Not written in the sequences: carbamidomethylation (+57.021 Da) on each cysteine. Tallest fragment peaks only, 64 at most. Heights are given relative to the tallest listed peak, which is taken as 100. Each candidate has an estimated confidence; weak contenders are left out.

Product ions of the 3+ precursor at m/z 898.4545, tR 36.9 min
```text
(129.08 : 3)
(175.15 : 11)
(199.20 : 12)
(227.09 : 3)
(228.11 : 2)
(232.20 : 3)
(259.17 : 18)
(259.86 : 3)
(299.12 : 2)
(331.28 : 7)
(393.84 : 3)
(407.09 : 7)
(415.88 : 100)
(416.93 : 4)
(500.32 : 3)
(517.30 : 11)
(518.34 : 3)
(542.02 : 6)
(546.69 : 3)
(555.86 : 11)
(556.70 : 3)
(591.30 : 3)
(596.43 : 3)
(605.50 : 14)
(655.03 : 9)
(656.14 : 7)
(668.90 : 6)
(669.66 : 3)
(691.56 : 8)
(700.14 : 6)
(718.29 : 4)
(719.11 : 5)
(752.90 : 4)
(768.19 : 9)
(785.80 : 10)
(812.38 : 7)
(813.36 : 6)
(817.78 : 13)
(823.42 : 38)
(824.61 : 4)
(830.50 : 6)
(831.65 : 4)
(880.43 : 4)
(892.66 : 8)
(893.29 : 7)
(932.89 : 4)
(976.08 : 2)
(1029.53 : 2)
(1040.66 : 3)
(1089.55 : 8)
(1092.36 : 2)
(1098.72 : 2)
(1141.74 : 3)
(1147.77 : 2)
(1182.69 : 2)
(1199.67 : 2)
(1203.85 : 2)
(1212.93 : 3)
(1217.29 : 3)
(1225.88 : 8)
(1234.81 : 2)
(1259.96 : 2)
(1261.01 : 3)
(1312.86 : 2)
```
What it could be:
  LLPASDERSETHVVITDPTDGERR (0.90)
Molecular formula: C112H185N35O42
Theoretical neutral mass: 2692.3416 Da
Precursor error: +0.0 ppm
Explained intensity: 53%
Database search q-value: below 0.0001
Protein: Phosphoenolpyruvate transferase (fbiA, A0QTG2)
Residues whose order the peaks leave open: P3-E10, I15-D17, P18-D20, G21-E22
Ions assigned: 175.15 = y1+ | 331.28 = y2+ | 517.30 = y4+ | 259.17 = y4++ | 830.50 = y7+ | 415.88 = y7++ | 823.42 = y22+++ | 227.09 = b2+ | 1098.72 = b10+ | 1199.67 = b11+ | 668.90 = b12++ | 768.19 = b14++ | 500.32 = y4-NH3+ | 812.38 = y7-H2O+ | 199.20 = a2+ | 892.66 = parent-H2O+++ | 518.34 = y4+ isotope

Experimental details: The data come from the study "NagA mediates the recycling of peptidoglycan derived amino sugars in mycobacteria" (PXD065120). The sample is from Mycolicibacterium smegmatis. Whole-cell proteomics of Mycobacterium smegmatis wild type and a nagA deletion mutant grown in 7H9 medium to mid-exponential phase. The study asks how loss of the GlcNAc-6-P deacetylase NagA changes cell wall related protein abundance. The sample: material: whole cells; medium: Middlebrook 7H9; time: mid-exponential phase (OD600 0.8); genotype: wild type. Proteins were proteolysed with trypsin. MS used: Orbitrap Fusion. The fragment scans are low resolution (about ±0.5 m/z).